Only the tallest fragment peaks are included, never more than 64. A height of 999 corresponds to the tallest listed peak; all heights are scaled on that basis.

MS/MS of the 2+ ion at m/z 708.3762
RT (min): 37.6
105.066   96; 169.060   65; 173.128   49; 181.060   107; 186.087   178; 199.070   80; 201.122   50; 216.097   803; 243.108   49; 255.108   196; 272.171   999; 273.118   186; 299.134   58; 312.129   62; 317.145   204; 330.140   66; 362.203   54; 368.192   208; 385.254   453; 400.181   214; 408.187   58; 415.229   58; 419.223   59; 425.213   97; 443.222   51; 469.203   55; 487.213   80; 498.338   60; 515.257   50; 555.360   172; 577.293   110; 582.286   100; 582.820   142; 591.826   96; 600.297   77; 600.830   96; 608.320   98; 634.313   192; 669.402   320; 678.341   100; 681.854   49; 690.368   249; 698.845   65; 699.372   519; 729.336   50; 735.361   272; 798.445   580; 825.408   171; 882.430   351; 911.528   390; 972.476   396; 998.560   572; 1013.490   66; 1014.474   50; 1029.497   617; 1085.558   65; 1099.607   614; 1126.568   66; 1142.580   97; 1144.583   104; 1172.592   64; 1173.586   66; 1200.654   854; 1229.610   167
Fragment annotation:
- 173.128: int SL-28
- 199.070: b2-17
- 201.122: int SL
- 216.097: b2
- 272.171: y2
- 299.134: b3-18
- 317.145: b3
- 385.254: y3
- 400.181: b4-18
- 487.213: b5-18
- 498.338: y4
- 555.360: y5
- 591.826: y11-18^2+
- 600.297: b6-18
- 600.830: y11^2+
- 669.402: y6
- 699.372: p-18^2+
- 729.336: b7-18
- 798.445: y7
- 911.528: y8
- 998.560: y9
- 1013.490: b10-18
- 1014.474: b10-17
- 1099.607: y10
- 1126.568: b11-18
- 1144.583: b11
- 1200.654: y11
Sequence: SQTTSLENGIIPR
Confidence: almost certain
Modifications: none
Formula: C59H102N18O22
Calculated mass: 1414.7416 Da
Precursor mass error: -2.7 ppm
Bond coverage: 10 of 12
Neutral mass: 1414.738 Da

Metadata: Recorded for this sample: run type: standard. The spectra were recorded with HCD fragmentation. These are synthetic peptides, not a digest.